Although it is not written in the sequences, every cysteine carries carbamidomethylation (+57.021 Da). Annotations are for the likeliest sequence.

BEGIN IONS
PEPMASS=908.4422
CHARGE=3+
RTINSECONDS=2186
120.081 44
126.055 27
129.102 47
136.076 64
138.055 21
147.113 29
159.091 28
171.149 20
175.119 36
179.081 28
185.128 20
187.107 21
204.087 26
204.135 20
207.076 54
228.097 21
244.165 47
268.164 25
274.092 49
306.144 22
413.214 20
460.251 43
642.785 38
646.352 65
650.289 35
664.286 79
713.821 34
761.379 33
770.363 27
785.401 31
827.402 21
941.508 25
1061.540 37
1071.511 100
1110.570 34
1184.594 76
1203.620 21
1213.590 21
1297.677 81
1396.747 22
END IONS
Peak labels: 175.119 (y1+), 460.251 (y4+), 646.352 (y6+), 761.379 (y7+), 1071.511 (y9+), 1184.594 (y10+), 1297.677 (y11+), 1396.747 (y12+), 207.076 (b1+), 306.144 (b2+), 664.286 (b11++), 713.821 (b12++), 770.363 (b13++), 179.081 (a1+), 187.107 (int(VS)), 120.081 (Imm-F), 136.076 (Imm-Y)
Putative peptide: (+43.01)-YVSHFETEGPHVLLYFDSVPTSR 0.40 or another sequence or form 0.60
Measured neutral mass: 2722.305 Da

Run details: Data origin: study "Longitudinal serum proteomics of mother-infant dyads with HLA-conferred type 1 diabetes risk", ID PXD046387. Derived from Homo sapiens. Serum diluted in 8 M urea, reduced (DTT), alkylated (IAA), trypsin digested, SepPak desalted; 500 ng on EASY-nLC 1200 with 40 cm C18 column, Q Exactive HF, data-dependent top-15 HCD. Sample conditions: material: cord blood serum; clinical group: HLA-conferred type 1 diabetes risk; time: birth. The protein sample was treated with trypsin for digestion. MS instrument: Q Exactive HF | fragmentation: HCD.